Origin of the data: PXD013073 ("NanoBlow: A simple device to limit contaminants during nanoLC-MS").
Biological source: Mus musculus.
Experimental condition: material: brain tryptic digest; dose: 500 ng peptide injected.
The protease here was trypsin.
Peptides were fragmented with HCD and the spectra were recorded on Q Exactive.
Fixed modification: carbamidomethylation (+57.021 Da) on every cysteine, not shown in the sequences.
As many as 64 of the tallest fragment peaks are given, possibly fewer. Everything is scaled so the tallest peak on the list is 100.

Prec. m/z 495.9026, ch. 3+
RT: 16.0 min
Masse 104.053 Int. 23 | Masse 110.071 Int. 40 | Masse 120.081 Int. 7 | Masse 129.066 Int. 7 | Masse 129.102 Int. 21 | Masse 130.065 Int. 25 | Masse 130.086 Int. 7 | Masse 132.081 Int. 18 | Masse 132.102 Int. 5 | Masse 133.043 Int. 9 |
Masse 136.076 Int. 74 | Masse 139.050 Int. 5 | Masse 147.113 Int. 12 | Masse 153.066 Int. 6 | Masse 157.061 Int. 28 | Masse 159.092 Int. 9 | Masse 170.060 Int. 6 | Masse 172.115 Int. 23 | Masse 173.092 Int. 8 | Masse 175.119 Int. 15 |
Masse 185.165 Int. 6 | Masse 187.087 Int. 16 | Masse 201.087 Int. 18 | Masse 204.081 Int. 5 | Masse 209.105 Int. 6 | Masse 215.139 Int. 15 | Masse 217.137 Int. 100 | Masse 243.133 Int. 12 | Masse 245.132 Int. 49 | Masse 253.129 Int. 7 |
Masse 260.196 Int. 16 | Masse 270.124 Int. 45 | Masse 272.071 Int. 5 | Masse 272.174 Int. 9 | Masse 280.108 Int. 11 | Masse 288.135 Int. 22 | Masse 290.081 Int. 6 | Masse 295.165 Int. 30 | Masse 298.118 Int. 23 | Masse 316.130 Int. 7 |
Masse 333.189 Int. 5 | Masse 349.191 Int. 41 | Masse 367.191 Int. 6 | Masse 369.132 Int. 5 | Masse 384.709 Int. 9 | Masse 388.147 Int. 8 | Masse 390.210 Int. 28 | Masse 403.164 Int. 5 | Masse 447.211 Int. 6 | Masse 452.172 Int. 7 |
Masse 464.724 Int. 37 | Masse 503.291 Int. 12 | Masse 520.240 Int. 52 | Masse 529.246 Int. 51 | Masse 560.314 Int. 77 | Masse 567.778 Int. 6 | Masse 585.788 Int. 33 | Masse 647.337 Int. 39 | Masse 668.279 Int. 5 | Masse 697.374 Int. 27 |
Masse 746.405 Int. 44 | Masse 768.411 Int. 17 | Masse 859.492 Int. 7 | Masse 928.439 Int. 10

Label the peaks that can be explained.
imm(H)	110.071
imm(C(cam))	133.043
imm(W)	159.092
y1	175.119
a2	288.135
b2-H2O	298.118
b2	316.130
y3	333.189
y7(2+)	349.191
int(CAH)	369.132
y8(2+)	384.709
y4	390.210
int(IEC)	403.164
y9(2+)	464.724
y5	503.291
y10-H2O(2+)	520.240
y10(2+)	529.246
y6	560.314
y11(2+)	585.788
y7	697.374
y8	768.411
y9	928.439

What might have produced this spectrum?
EWIECAHGIGGTR (99%)

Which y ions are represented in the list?
y1, y3, y4, y5, y6, y7, y8, y9, y10 and y11.

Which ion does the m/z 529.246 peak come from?
That peak, m/z 529.246, is y10(2+): the last 10 residues (ECAHGIGGTR), charge 2+.

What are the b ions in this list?
b2.

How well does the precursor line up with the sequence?
Calculated m/z 495.9016 implies an error of +2.0 ppm.